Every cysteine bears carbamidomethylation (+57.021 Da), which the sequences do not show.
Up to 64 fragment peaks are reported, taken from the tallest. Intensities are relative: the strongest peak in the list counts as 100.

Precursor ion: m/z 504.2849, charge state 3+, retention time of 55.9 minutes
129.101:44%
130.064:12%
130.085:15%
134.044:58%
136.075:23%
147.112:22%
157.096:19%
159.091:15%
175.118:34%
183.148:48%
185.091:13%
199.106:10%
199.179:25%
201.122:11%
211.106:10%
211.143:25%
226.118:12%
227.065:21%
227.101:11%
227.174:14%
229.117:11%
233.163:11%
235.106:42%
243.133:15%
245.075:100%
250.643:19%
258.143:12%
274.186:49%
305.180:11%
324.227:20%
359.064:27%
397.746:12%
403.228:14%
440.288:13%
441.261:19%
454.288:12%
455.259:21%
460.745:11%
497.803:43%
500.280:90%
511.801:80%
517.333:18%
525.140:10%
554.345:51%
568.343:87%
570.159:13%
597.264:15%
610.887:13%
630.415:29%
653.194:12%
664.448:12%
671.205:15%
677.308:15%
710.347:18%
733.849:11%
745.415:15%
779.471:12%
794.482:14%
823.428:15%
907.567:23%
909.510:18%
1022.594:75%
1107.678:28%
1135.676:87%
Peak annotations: 245.075: y2-H2O | 1135.676: b10 | 568.343: b10++ | 511.801: b9++ | 1022.594: b9 | 134.044: y1 | 1107.678: a10 | 455.259: b8++ | 324.227: int. PLL | 909.510: b8 | 201.122: a2 | 229.117: b2 | 211.106: b2-H2O
Likeliest peptide: LDKDARPLLLIED - 80%
Neutral mass: 1509.833 Da

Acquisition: Peptides were generated by digestion with trypsin. MS instrument: Orbitrap Fusion Lumos | fragmentation: HCD.